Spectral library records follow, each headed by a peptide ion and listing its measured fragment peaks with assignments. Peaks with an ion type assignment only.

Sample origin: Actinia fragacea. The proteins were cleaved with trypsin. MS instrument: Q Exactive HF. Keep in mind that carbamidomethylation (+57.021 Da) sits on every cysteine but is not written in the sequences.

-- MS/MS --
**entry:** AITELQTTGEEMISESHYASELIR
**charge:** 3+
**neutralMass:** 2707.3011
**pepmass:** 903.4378
         m/z            I   annotation
    110.0711         0.46       imm. H
    136.0755         0.24       imm. Y
    157.1334         0.86           a2
    175.1185         0.43           y1
    185.1278         0.60           b2
    268.1646         0.38       b3-H2O
    286.1748         0.26           b3
    326.1694         0.26  int ITE-H2O
    344.1797         0.41      int ITE
    397.2071         0.42       b4-H2O
    415.2170         0.63           b4
    528.2996         0.19           b5
    617.3600         0.21           y5
    688.3972         0.33           y6
    768.3777         0.35       y13 2+
    851.4557         0.40           y7
    976.4545         0.28       y17 2+
    976.9509         0.63   y17 2+ M+1
    988.5170         0.40           y8
   1026.9786         0.30       y18 2+
   1075.5490         0.36           y9
   1076.5518         0.40       y9 M+1
   1082.4990         0.61   y19-NH3 2+
   1082.9969         0.91 y19-NH3 2+ M+1
   1291.6296         1.00          y11
   1404.7001         0.32          y12
   1405.7092         0.41      y12 M+1
Match confidence: 0.99

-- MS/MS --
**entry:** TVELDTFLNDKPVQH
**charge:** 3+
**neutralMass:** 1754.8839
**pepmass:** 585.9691
         m/z            I   annotation
    101.0709         0.09       imm. Q
    102.0548         0.08       imm. E
    110.0712         0.14       imm. H
    120.0806         0.13       imm. F
    156.0763         0.26           y1
    173.1279         1.00           a2
    189.0863         0.03    int DT-CO
    197.1273         0.05       int PV
    201.1225         0.24           b2
    215.1380         0.11    int EL-CO
    217.0808         0.04       int DT
    221.1272         0.03    int TF-CO
    225.1225         0.06   int EL-H2O
    228.1334         0.03       int LN
    229.1178         0.04       int VE
    243.1330         0.03       int EL
    249.1224         0.04       int TF
    267.1077         0.06       y2-NH3
    284.1343         0.03           y2
    312.1536         0.03       b3-H2O
    325.1859         0.03      int PVQ
    330.1642         0.07           b3
    346.1385         0.04  int DTF-H2O
    364.1486         0.03      int DTF
    475.7549         0.05        y8 2+
    480.2543         0.13           y4
    599.8098         0.04       y10 2+
    608.3474         0.09           y5
    713.8639         0.03       y12 2+
    714.3671         0.04   y12 2+ M+1
    723.3762         0.04           y6
    769.3743         0.02   y13-H2O 2+
    778.3831         0.04       y13 2+
    820.3986         0.03       y7-NH3
    837.4196         0.11           y7
    950.4981         0.07           y8
   1097.5646         0.04           y9
Match confidence: 0.99

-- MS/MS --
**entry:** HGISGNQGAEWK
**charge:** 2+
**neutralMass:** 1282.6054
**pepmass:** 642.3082
         m/z            I   annotation
    110.0711         1.00       imm. H
    129.1019         0.38       y1-H2O
    130.0858         0.13       y1-NH3
    147.1122         0.22           y1
    159.0911         0.49       imm. W
    167.0924         0.12           a2
    195.0871         0.52           b2
    290.1599         0.23       b3-H2O
    308.1703         0.19           b3
    333.1906         0.30           y2
    376.1714         0.10        b8 2+
    377.1906         0.07       b4-H2O
    566.2606         0.13           b6
    590.2886         0.10           y5
    633.8006         0.13     p-NH3 2+
    751.3323         0.08           b8
    822.3829         0.13           b9
    889.4078         0.10           y8
    934.4003         0.12      b10-NH3
    951.4272         0.36          b10
    976.4376         0.24           y9
   1146.5417         0.27          y11
Match confidence: 0.99

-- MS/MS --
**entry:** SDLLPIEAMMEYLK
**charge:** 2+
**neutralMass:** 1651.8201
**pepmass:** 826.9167
         m/z            I   annotation
    183.1483         0.37    int LP-CO
    203.0646         0.08           b2
    211.1431         0.20       int LP
    229.1169         0.08       int DL
    288.1545         0.14           a3
    316.1484         1.00           b3
    411.2237         0.10       b4-H2O
    612.7991         0.19       y10 2+
    814.3718         0.11           y6
    885.4180         0.10           y7
   1014.4533         0.18           y8
   1127.5350         0.14           y9
   1224.5925         0.79          y10
   1337.6766         0.11          y11
Match confidence: 0.99